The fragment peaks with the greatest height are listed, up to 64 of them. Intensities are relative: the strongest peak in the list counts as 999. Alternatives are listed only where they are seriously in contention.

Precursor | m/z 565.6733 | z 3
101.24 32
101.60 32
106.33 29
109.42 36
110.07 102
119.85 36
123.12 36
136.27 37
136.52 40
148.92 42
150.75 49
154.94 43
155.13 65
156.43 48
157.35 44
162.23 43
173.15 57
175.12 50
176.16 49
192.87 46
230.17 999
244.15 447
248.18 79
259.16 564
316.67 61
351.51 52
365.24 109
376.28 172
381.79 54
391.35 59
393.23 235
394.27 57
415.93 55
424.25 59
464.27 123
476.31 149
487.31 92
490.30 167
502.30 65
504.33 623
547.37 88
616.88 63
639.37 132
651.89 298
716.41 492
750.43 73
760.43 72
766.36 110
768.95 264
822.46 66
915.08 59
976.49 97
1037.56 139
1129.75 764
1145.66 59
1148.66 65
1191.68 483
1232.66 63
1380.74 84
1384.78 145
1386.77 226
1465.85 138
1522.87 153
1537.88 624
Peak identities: 376.28 y(1) | 504.33 y(2) | 716.41 y(4) | 651.89 y(8)^2 | 393.23 b(1) | 464.27 b(2) | 490.30 b(5)^2 | 1191.68 b(7) | 487.31 y(2)-17 | 365.24 a(1) | 230.17 cleaved tag
Possible identities:
1) (tmt)-YATGK(tmt)PDQK(tmt) 95%
Explained intensity: 38%; Bonds covered: 5 of 8; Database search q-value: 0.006

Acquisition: The sample is from Canis lupus familiaris. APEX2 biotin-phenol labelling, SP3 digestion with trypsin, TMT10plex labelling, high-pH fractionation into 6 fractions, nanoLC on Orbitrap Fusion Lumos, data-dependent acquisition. Experimental condition: strain: MDCK-II. Digestion was done with trypsin. The experiment used Orbitrap Fusion Lumos as its mass spectrometer.